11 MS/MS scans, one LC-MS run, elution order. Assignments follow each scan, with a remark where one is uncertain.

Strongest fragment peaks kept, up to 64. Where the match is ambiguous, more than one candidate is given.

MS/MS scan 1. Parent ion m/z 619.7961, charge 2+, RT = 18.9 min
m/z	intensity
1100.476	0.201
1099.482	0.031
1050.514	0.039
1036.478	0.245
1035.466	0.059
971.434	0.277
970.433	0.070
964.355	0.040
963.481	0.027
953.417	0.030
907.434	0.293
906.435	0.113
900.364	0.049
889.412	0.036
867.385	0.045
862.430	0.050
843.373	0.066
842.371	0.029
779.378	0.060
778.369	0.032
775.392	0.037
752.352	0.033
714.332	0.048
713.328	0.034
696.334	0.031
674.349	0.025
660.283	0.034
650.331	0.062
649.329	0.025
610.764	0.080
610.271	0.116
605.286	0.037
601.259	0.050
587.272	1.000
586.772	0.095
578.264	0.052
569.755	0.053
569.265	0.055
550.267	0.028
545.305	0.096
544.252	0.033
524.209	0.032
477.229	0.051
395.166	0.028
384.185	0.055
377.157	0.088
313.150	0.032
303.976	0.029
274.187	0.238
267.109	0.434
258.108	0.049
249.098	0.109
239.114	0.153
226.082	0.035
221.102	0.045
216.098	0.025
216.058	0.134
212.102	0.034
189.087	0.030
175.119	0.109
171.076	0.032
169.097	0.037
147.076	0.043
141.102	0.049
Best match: TSSTSTEPSVSR
Est. probability: 0.90
Peak labels: 171.076 -> b2-H2O, 175.119 -> y1, 189.087 -> b2, 258.108 -> b3-H2O, 545.305 -> y5, 569.265 -> y11 2+, 674.349 -> y6, 775.392 -> y7, 862.430 -> y8, 963.481 -> y9, 1050.514 -> y10
Further peaks fit a co-eluting peptide: HEQEYM[+15.9949]EVR, charge 2, m/z 618.77; its peaks: 267.109 -> b2, 274.187 -> y2, 395.166 -> b3, 524.209 -> b4, 550.267 -> y4, 713.328 -> y5, 842.371 -> y6, 970.433 -> y7, 1099.482 -> y8

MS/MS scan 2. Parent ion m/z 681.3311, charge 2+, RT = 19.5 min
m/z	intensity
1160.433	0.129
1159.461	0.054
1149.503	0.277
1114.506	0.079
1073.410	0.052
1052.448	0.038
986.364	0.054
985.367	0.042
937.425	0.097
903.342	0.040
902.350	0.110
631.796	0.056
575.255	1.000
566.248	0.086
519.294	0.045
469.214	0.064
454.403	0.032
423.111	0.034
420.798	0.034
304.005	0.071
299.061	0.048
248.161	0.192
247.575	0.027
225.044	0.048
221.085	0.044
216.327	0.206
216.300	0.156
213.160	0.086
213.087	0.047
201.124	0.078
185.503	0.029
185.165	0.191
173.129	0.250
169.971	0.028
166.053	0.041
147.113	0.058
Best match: VLPDSSEDRDTK
Est. probability: 0.99
Peak labels: 147.113 -> y1, 185.165 -> a2, 213.087 -> PD internal, 213.160 -> b2, 248.161 -> y2, 469.214 -> y8 2+, 519.294 -> y4, 566.248 -> y10-H2O 2+, 575.255 -> y10 2+, 631.796 -> y11 2+, 937.425 -> y8, 1052.448 -> y9, 1114.506 -> b10, 1149.503 -> y10

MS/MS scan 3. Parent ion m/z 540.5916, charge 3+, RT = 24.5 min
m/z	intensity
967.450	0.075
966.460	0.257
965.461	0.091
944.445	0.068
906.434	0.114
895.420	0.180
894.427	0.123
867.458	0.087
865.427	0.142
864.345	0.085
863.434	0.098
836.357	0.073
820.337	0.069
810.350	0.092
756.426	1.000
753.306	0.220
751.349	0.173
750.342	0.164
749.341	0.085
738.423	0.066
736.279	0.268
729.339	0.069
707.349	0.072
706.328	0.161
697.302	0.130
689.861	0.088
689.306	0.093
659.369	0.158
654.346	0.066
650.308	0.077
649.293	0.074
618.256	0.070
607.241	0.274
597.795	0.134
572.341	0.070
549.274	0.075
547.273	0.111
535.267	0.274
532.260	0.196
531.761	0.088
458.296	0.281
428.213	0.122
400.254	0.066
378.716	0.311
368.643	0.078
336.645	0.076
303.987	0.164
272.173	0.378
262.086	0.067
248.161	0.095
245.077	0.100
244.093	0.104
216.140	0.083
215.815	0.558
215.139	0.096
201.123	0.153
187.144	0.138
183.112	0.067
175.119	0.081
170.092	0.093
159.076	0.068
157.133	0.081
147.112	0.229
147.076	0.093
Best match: KSEM[+15.9949]DEQPSNPITK
Est. probability: 0.99
Peak labels: 147.112 -> y1, 248.161 -> y2, 368.643 -> b6 2+, 378.716 -> y7 2+, 428.213 -> b4-CH4SO, 458.296 -> y4, 572.341 -> y5, 607.241 -> b5, 659.369 -> y6, 736.279 -> b6, 738.423 -> y7-H2O, 756.426 -> y7, 864.345 -> b7, 867.458 -> y8-NH3

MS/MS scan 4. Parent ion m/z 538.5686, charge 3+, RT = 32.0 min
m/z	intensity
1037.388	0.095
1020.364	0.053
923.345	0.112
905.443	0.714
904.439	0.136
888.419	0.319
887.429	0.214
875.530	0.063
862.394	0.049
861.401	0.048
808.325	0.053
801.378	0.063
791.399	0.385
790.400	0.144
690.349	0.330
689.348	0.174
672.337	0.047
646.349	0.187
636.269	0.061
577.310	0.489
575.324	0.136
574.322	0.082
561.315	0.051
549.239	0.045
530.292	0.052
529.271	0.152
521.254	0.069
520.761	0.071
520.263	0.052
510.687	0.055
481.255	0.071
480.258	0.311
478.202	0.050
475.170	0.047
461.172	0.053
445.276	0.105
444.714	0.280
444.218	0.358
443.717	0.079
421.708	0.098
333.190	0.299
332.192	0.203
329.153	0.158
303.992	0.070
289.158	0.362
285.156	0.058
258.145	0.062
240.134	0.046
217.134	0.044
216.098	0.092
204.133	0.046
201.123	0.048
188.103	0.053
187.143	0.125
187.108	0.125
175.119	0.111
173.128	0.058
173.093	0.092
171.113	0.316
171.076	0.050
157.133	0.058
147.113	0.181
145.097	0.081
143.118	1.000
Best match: APGHDASGDDNPFGTR
Est. probability: 0.99
Peak labels: 175.119 -> y1, 216.098 -> ASG internal, 289.158 -> y5 2+, 333.190 -> y3, 478.202 -> b5, 480.258 -> y4, 510.687 -> b11-NH3 2+, 549.239 -> b6, 577.310 -> y5, 636.269 -> b7, 808.325 -> b9, 923.345 -> b10, 1020.364 -> b11-NH3, 1037.388 -> b11

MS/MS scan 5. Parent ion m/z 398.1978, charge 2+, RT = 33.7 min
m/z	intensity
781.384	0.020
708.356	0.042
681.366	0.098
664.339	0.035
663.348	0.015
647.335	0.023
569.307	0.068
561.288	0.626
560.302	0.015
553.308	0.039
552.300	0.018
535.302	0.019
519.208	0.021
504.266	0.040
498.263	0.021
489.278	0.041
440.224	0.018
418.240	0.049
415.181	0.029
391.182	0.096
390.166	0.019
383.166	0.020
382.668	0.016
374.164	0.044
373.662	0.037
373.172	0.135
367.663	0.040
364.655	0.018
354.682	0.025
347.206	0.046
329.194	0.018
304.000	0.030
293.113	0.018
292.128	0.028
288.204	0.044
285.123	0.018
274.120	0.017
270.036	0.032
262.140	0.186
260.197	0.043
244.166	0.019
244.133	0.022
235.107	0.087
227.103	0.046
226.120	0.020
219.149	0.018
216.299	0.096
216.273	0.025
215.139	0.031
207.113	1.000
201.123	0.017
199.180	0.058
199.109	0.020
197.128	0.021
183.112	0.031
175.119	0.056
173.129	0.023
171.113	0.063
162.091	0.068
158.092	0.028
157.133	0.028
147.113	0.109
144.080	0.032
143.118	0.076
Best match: SFGIEDK
Est. probability: 0.99
Peak labels: 143.118 -> GI-CO internal, 147.113 -> y1, 171.113 -> GI internal, 207.113 -> a2, 235.107 -> b2, 244.133 -> y2-H2O, 262.140 -> y2, 274.120 -> b3-H2O, 292.128 -> b3, 354.682 -> y6 2+, 373.172 -> y3-H2O, 391.182 -> y3, 415.181 -> GIED internal, 504.266 -> y4, 561.288 -> y5, 708.356 -> y6

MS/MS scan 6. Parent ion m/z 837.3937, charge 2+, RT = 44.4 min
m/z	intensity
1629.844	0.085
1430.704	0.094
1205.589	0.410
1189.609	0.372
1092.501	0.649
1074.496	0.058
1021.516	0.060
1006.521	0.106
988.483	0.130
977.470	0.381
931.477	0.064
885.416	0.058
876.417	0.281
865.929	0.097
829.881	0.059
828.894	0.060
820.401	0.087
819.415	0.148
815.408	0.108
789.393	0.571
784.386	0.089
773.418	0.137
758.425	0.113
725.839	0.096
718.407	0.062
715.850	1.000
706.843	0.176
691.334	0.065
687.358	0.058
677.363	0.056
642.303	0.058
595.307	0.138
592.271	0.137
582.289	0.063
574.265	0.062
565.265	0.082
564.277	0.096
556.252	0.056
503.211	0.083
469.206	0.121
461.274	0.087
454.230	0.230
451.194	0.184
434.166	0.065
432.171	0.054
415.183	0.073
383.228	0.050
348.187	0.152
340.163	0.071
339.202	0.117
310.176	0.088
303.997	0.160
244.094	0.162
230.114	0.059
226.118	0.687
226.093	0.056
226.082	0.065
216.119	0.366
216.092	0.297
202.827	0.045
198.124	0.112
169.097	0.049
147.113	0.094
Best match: ENPQLDTSPAC[+57.0215]LGGSK
Est. probability: 0.99
Peak labels: 147.113 -> y1, 169.097 -> PA internal, 198.124 -> PQ-CO internal, 226.082 -> b2-H2O, 226.118 -> PQ internal, 244.094 -> b2, 339.202 -> PQL internal, 340.163 -> NPQ internal, 348.187 -> y4, 451.194 -> b4-H2O, 454.230 -> PQLD internal, 461.274 -> y5, 469.206 -> b4, 556.252 -> PAC[+57.0215]LGG internal, 564.277 -> b5-H2O, 565.265 -> b5-NH3, 582.289 -> b5, 706.843 -> y14-H2O 2+, 715.850 -> y14 2+, 789.393 -> y8, 828.894 -> parent-NH3 2+, 876.417 -> y9, 977.470 -> y10, 1074.496 -> y11-H2O, 1092.501 -> y11, 1205.589 -> y12, 1430.704 -> y14

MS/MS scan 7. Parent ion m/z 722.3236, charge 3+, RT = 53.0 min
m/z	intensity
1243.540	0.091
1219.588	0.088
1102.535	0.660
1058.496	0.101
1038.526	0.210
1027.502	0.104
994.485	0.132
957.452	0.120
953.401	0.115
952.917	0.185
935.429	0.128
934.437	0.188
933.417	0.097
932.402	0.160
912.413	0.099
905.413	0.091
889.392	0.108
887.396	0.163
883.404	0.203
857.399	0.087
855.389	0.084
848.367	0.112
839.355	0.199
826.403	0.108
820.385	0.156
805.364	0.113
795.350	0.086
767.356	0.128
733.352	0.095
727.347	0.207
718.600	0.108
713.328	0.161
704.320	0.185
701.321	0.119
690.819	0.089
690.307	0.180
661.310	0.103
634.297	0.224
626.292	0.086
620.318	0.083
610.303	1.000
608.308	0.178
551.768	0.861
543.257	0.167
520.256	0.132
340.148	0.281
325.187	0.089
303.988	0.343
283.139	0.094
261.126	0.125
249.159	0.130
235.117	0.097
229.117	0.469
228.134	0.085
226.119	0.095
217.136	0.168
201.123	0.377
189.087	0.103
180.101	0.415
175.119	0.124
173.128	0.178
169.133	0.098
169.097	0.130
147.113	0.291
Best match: IM[+15.9949]QVNGWDM[+15.9949]TMVTHDQAR
Est. probability: 0.90
Peak labels: 175.119 -> y1, 261.126 -> b2, 325.187 -> b3-CH4SO, 626.292 -> y5, 727.347 -> y6, 826.403 -> y7, 839.355 -> y14 2+, 952.917 -> y16 2+, 957.452 -> y8, 1058.496 -> y9

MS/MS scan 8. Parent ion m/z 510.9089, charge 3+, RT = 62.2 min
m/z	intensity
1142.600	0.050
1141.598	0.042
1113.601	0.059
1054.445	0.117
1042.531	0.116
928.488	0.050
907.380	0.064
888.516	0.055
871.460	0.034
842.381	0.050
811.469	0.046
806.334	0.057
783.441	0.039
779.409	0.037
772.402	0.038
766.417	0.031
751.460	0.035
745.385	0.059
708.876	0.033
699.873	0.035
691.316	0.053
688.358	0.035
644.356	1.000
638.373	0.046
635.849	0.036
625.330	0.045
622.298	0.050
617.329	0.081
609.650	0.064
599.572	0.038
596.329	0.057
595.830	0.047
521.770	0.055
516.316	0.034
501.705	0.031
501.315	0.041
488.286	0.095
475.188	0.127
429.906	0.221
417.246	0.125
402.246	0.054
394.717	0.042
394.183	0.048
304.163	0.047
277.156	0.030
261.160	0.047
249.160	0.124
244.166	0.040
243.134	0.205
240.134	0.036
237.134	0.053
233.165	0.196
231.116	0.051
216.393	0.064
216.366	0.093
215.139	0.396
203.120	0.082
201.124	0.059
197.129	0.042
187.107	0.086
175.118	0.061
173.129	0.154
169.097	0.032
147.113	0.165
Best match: LYTVFTDYEHDK
Est. probability: 0.90
Peak labels: 147.113 -> y1, 249.160 -> a2, 277.156 -> b2, 806.334 -> y6, 907.380 -> y7, 1054.445 -> y8

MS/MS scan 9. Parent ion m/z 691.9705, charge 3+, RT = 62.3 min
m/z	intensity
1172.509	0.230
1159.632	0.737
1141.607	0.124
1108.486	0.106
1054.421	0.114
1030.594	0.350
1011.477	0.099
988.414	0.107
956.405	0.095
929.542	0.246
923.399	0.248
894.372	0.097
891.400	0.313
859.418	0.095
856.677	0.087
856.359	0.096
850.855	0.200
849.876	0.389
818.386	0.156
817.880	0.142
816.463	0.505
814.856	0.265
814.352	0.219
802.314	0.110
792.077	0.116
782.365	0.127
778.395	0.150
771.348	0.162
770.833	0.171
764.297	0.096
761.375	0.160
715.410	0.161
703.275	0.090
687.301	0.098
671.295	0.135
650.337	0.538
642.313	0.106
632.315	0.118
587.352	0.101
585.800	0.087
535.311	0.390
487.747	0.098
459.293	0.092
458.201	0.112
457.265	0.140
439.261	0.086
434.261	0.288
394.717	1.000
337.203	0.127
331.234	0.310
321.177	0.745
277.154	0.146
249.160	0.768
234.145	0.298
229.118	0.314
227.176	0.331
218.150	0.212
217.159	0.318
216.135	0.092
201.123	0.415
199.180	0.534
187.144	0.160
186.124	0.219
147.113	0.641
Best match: VEM[+15.9949]ASGEERAEALEM[+15.9949]MMK
Est. probability: 0.45
Not ruled out: VEM[+15.9949]ASGEERAEALEMM[+15.9949]MK - 0.25; VEM[+15.9949]ASGEERAEALEMMM[+15.9949]K - 0.15
The doubt is over which residue is modified.
Peak labels, taking the likeliest candidate: 147.113 -> y1, 201.123 -> a2, 229.118 -> b2, 770.833 -> y13 2+, 782.365 -> y14-CH4SO 2+, 814.352 -> y14 2+, 814.856 -> y14 2+ isotope, 817.880 -> y15-CH4SO 2+, 818.386 -> y15-CH4SO 2+ isotope, 849.876 -> y15 2+, 891.400 -> y16-CH4SO 2+, 923.399 -> y16 2+, 988.414 -> b9-NH3

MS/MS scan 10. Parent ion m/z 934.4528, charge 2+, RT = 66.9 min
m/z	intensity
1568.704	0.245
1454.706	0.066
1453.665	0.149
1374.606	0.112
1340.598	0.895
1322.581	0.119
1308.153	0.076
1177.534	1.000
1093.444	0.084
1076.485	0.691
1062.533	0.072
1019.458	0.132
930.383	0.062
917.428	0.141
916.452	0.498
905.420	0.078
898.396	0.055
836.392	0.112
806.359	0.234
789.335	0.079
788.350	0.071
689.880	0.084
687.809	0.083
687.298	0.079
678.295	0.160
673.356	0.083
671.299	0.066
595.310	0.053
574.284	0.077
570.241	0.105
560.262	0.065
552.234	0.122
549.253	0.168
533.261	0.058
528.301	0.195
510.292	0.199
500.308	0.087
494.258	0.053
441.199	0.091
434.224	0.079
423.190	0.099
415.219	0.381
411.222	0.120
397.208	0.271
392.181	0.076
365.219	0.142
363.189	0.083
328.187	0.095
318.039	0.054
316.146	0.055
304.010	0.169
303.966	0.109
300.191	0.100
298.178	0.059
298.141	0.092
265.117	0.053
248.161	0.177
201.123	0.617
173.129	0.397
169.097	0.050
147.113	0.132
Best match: SIVDLYTGNVQEDADTK
Est. probability: 0.99
Peak labels: 147.113 -> y1, 173.129 -> a2, 201.123 -> b2, 248.161 -> y2, 265.117 -> YT internal, 300.191 -> b3, 328.187 -> IVD internal, 363.189 -> y3, 392.181 -> DLY internal, 397.208 -> b4-H2O, 415.219 -> b4, 434.224 -> y4, 500.308 -> a5, 510.292 -> b5-H2O, 528.301 -> b5, 549.253 -> y5, 673.356 -> b6-H2O, 678.295 -> y6, 788.350 -> y7-H2O, 806.359 -> y7, 905.420 -> y8, 1019.458 -> y9, 1076.485 -> y10, 1177.534 -> y11, 1322.581 -> y12-H2O, 1340.598 -> y12, 1453.665 -> y13, 1568.704 -> y14

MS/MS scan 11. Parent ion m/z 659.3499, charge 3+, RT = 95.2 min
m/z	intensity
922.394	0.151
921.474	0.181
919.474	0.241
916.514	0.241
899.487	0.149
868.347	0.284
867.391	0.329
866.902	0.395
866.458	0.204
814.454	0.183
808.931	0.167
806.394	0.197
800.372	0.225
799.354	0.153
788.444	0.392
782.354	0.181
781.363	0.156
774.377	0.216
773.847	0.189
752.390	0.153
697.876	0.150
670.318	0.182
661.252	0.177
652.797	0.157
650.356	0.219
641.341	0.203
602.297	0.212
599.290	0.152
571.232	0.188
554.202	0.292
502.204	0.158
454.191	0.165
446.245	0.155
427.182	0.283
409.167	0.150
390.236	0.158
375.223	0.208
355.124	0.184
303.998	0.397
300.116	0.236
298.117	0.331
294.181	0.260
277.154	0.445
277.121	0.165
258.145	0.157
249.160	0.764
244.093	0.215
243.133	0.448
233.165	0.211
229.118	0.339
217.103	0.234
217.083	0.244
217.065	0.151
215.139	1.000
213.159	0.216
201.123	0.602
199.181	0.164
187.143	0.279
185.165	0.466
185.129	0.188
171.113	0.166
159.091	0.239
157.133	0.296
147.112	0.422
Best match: ENEVLQSFLQSQVVVEK
Est. probability: 0.90
Peak labels: 147.112 -> y1, 244.093 -> b2, 258.145 -> y2-H2O, 355.124 -> b3-H2O, 375.223 -> y3, 454.191 -> b4-H2O, 782.354 -> b7-H2O, 788.444 -> y7, 800.372 -> b7, 899.487 -> y8-NH3, 916.514 -> y8

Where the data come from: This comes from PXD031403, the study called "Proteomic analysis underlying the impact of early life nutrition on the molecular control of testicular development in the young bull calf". Sample organism: Bos taurus. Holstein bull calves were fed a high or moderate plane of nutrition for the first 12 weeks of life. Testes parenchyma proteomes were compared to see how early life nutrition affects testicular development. Recorded for this sample: material: testes parenchyma. Digest: trypsin. Instrument: Q Exactive; fragmentation: HCD.